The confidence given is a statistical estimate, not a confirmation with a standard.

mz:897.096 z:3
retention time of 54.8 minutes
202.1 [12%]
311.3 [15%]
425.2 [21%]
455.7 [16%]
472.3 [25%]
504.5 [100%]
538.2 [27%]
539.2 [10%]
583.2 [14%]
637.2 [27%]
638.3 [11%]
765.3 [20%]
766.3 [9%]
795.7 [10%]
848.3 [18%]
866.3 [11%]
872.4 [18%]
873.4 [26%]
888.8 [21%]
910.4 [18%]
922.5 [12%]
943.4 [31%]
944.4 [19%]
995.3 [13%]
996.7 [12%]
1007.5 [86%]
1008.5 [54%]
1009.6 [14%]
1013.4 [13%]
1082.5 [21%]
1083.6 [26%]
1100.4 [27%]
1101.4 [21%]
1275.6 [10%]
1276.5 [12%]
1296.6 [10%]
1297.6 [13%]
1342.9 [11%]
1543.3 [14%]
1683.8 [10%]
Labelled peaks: {"910.4": "y7+", "455.7": "y7++", "1007.5": "y8+", "504.5": "y8++", "425.2": "b3+", "538.2": "b4+", "637.2": "b5+", "765.3": "b6+", "866.3": "b7+", "1013.4": "b8+", "1100.4": "b9+", "1296.6": "b11+", "1082.5": "b9-H2O+", "795.7": "y14++ or y21-H2O+++", "539.2": "b4+ isotope", "638.3": "b5+ isotope", "766.3": "b6+ isotope", "1008.5": "y8+ isotope", "1101.4": "b9+ isotope"}
Putative peptide: [Acetyl]-MNHIVQTFSPVNSGQPPNYEM[Oxidation]LK
Est. probability: 90%
Modifications: acetylation on the N-terminus and oxidation on M21; Formula: C118H181N31O37S2; Calculated monoisotopic mass: 2688.2676 Da; Matched intensity: 60%; Backbone bonds with an ion: 10 of 22; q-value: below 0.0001; Neutral mass: 2688.266 Da

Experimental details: Species listed for the study: Homo sapiens and Human coronavirus OC43. The peptides come from proteins digested with trypsin. Instrument used: Orbitrap Fusion Lumos. Fragmentation used: HCD. Expect fragment mass errors of up to 0.5 m/z.